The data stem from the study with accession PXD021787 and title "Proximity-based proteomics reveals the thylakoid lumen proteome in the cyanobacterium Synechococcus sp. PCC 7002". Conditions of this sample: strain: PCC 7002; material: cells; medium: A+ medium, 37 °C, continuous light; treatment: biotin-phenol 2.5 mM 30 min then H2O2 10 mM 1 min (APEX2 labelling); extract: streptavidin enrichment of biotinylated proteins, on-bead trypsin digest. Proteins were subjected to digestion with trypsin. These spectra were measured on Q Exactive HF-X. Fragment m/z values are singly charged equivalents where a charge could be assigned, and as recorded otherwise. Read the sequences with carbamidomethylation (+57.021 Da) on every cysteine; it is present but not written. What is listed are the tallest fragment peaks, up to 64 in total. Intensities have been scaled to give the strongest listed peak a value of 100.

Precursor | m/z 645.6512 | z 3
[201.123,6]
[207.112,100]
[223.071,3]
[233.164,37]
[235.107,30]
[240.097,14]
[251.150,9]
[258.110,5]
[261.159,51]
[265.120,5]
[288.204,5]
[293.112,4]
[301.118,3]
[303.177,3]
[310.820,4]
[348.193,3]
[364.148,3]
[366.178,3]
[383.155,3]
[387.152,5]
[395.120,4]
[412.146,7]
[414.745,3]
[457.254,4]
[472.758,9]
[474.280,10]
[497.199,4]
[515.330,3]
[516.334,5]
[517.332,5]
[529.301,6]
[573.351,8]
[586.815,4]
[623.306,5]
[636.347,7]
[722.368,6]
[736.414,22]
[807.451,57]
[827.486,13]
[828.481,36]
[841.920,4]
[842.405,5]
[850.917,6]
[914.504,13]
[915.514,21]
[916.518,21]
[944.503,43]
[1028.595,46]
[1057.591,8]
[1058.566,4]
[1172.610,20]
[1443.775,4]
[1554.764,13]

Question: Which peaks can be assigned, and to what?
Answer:
ion	m/z
y2 +LR	288.204
y3 +W	474.280
y4 +V	573.351
y5 +Y	736.414
y6 +A	807.451
y7 +H	944.503
y7 2+	472.758
y8 +L	1057.591
y8 2+	529.301
y9 +D	1172.610
y9 2+	586.815
y10 2+ +V	636.347
y12 2+ +GD	722.368
y14 2+ +EQ	850.917
b2 +AY	235.107
b3 +E	364.148
y3-NH3	457.254
y13-NH3	1554.764
y14-H2O 2+	841.920
y14-NH3 2+	842.405
a2	207.112
internal EQ-H2O	240.097
internal LH	251.150
internal EQ	258.110
internal YE-CO	265.120
internal YE	293.112
internal DLH	366.178
internal GDVD	387.152

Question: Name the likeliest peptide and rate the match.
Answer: AYEQGDVDLHAYVWLR (0.99)

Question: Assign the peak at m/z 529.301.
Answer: m/z 529.301 is y8 2+: the last 8 residues (LHAYVWLR), charge 2+.